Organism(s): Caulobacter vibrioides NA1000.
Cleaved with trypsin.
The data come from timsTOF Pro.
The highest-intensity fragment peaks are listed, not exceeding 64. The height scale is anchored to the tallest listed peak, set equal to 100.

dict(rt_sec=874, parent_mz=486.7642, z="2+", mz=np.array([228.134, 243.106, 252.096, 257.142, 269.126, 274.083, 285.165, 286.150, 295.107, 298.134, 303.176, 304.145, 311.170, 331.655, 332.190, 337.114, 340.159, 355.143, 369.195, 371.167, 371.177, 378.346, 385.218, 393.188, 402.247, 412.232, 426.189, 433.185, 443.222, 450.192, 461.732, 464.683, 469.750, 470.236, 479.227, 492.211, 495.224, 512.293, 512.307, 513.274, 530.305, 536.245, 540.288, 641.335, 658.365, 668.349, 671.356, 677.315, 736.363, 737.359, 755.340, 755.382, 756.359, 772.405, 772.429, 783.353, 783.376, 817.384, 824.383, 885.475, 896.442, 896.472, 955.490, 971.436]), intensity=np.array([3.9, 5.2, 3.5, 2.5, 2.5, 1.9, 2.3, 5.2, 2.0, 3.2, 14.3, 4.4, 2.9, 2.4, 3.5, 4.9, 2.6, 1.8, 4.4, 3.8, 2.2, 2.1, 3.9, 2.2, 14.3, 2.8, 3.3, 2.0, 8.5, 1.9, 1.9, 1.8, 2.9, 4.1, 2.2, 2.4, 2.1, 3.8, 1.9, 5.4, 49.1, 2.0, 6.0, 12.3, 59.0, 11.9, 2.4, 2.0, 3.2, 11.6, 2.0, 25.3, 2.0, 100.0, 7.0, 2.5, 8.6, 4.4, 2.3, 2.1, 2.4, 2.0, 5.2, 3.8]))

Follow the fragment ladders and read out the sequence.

The uncharged mass of the precursor at m/z 486.7642 (2+) is 971.514 Da.

Beginning at water plus a proton (19.018), read the y ions from the C-terminus:
y2 303.176: +284.158 = tentatively Q + R, order unknown
y3 402.247: +99.071 = V
y4 530.305: +128.058 = Q
y5 658.365: +128.060 = Q
y6 772.405: +114.040 = N
y7 885.475: +113.070 = L/I
The gap from the last y ion to the whole peptide (MH+) is 87.05, which corresponds to S

Together the steps give SLNQQV[gap 284.158], with each open stretch written as its mass. Leu and Ile weigh the same, so both are written L.

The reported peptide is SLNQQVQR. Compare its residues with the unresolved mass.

QR weighs 284.160, for the gap of 284.158.
Total: 971.515 Da calculated, 971.514 Da from the precursor.

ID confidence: 0.99
Ions assigned: 303.176 y2, 402.247 y3, 530.305 y4, 658.365 y5, 772.405 y6, 885.475 y7, 443.222 b4, 285.165 y2-H2O, 286.150 y2-NH3, 385.218 y3-NH3, 512.293 y4-H2O, 513.274 y4-NH3, 257.142 y4-NH3(2+), 641.335 y5-NH3, 755.382 y6-NH3, 298.134 b3-NH3, 228.134 int LN, 371.167 int NQQ, 470.236 int NQQV